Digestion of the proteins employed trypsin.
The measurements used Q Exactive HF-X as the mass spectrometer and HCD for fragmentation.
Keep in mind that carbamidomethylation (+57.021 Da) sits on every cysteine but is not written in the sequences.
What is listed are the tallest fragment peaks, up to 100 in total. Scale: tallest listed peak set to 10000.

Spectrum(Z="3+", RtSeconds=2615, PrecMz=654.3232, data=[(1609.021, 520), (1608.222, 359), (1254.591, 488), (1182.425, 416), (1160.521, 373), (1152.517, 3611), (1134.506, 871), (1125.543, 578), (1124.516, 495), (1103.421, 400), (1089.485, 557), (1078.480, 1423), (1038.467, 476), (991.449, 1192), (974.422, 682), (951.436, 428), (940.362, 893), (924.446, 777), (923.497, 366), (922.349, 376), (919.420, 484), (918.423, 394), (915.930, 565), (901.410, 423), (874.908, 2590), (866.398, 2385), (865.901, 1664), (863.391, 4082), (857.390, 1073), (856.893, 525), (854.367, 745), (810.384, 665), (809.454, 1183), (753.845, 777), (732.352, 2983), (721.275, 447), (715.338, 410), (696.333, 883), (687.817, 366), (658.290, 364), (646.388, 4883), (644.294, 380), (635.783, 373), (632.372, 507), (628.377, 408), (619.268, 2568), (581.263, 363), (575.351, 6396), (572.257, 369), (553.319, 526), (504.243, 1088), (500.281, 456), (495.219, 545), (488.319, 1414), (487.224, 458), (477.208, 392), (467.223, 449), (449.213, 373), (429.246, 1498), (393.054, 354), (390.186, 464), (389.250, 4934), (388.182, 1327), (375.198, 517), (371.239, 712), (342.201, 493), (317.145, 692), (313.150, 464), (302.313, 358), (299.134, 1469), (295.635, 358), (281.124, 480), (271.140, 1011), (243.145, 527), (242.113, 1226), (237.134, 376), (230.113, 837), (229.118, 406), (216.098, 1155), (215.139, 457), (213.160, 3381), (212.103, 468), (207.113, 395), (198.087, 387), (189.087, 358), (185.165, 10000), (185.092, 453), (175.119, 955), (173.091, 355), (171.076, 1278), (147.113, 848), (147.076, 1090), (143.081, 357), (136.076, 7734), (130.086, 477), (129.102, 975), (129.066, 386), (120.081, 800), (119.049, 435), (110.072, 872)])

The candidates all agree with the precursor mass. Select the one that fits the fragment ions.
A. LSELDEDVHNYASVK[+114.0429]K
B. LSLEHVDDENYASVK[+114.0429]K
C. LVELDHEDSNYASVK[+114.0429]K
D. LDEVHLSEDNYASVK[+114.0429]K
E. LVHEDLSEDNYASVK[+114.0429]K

Choice C (LVELDHEDSNYASVK[+114.0429]K). Matching the b and y ions to the spectrum gives 12 for A, 11 for B, 20 for C, 13 for D and 14 for E.

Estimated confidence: 0.99
Peaks accounted for: y1 147.113, y2 389.250, y3 488.319, y4 575.351, y5 646.388, y6 809.454, y7 923.497, y9 1125.543, y10 1254.591, y11 2+ 696.333, y12 2+ 753.845, y13 2+ 810.384, y14 2+ 874.908, y15 2+ 924.446, b2 213.160, b3 342.201, b8 951.436, b9 1038.467, b10 1152.517, b11 2+ 658.290, y1-H2O 129.102, y1-NH3 130.086, y2-H2O 371.239, y5-H2O 628.377, y11-NH3 2+ 687.817, y14-H2O 2+ 865.901, y14-NH3 2+ 866.398, y15-NH3 2+ 915.930, b8-H2O 2+ 467.223, b10-H2O 1134.506, a2 185.165, a10 1124.516, int(VE) 229.118, int(SVK[+114.0429]) 429.246, int(ELDH) 495.219, int(ASVK[+114.0429]) 500.281, immonium H 110.072, immonium Y 136.076